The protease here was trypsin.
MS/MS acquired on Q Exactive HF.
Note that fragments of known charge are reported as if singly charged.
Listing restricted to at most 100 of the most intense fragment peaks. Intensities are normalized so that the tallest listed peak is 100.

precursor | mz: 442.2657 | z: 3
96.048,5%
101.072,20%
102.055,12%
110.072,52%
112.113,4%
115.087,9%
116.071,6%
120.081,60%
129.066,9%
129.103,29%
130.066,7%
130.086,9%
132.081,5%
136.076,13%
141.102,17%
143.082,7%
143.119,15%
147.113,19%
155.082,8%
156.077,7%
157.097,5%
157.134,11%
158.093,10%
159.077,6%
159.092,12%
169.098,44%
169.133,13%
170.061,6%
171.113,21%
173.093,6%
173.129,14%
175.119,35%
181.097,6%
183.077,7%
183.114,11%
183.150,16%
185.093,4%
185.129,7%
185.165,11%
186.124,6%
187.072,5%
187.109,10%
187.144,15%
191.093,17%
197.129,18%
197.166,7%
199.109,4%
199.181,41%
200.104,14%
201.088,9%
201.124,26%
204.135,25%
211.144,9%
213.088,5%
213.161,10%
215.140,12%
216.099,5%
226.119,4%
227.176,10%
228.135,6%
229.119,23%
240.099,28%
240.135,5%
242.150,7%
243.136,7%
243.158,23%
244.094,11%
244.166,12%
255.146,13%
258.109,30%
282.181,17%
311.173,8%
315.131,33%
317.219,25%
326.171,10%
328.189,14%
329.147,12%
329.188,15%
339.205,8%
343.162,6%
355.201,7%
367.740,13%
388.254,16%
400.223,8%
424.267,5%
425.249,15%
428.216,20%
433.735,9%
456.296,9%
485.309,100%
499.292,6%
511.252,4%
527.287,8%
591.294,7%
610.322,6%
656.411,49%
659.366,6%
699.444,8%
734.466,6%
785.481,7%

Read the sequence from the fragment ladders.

Precursor m/z = 442.2657, charge = 3+, neutral mass = 1323.775 Da.

Starting from water plus a proton (19.018), the y series reads from the C-terminus:
y1 147.113: +128.095 = K
y2 204.135: +57.022 = G
y3 317.219: +113.084 = L/I
y4 388.254: +71.035 = A
y5 485.309: +97.055 = P
y7 699.444: +214.135 = a gap that fits L/I + T (order open)
The last y ion falls 625.34 short of MH+, which corresponds to a gap, left open

Start at 1.007 (a proton) and follow the b series from the N-terminus:
b2 200.104: +199.097 = a gap that fits A + Q (order open)
b3 315.131: +115.027 = D
b4 428.216: +113.085 = L/I
b5 527.287: +99.071 = V

From b 527.287, y 699.444 and the neutral mass: 99.06 = V

Together the steps give (199.097 Da)DLVV(214.135 Da)PALGK, with each open stretch written as its mass. Mass does not tell L from I, so L stands for either.

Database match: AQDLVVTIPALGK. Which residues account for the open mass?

199.097 = AQ (calculated 199.096)
214.135 = TI (calculated 214.132)
Total: 1323.776 Da calculated, 1323.775 Da from the precursor.

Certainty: 99%
Assigned peaks: [(101.07, "Q immonium"), (129.10, "y1-H2O"), (130.09, "y1-NH3"), (147.11, "y1"), (183.08, "b2-NH3"), (186.12, "y2-H2O"), (187.11, "y2-NH3"), (200.10, "b2"), (204.14, "y2"), (242.15, "int(ALG)"), (243.16, "y5^2"), (282.18, "int(IPA)"), (315.13, "b3"), (317.22, "y3"), (328.19, "int(DLV)"), (339.21, "int(PALG)"), (388.25, "y4"), (400.22, "a4"), (428.22, "b4"), (485.31, "y5"), (499.29, "a5"), (527.29, "b5"), (699.44, "y7")]